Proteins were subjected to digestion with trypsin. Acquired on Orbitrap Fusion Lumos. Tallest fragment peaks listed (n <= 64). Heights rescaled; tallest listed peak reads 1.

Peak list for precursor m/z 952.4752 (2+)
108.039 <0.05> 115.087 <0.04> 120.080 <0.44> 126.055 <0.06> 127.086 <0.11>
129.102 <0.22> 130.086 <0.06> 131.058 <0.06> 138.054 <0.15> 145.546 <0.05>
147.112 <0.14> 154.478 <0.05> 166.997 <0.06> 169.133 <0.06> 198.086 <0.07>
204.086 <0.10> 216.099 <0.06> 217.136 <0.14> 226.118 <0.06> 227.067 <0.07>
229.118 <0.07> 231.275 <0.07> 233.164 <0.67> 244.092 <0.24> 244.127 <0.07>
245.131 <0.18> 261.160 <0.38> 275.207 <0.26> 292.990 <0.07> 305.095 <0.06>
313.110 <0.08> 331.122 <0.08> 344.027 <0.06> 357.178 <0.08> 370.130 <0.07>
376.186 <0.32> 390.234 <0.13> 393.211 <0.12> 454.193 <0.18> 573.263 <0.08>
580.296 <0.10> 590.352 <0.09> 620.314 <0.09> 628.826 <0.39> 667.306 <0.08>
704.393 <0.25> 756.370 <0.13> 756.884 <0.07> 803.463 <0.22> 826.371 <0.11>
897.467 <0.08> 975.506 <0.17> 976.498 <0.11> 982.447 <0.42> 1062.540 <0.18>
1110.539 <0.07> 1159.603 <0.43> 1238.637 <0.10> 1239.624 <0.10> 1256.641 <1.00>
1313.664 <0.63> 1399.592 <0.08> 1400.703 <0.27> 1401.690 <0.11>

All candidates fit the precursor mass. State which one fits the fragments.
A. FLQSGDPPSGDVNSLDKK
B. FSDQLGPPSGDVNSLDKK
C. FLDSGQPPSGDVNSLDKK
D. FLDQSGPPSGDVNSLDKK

It's D: FLDQSGPPSGDVNSLDKK. Per candidate, the matched b and y ions number 13 for A, 13 for B, 14 for C and 16 for D.

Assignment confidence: 99%
Peak labels: 120.080 F immonium, 129.102 y1-H2O, 130.086 y1-NH3, 147.112 y1, 198.086 QS-H2O internal, 216.099 QS internal, 229.118 LD internal, 233.164 a2, 244.092 DQ internal, 244.127 DK internal, 261.160 b2, 275.207 y2, 331.122 DQS internal, 357.178 LDQ internal, 376.186 b3, 390.234 y3, 454.193 PPSGD internal, 573.263 b5-H2O, 580.296 y11++, 590.352 y5, 620.314 y12-NH3++, 628.826 y12++, 704.393 y6, 756.370 y15-NH3++, 803.463 y7, 975.506 y9, 1062.540 y10, 1159.603 y11, 1238.637 y12-H2O, 1239.624 y12-NH3, 1256.641 y12, 1313.664 y13, 1400.703 y14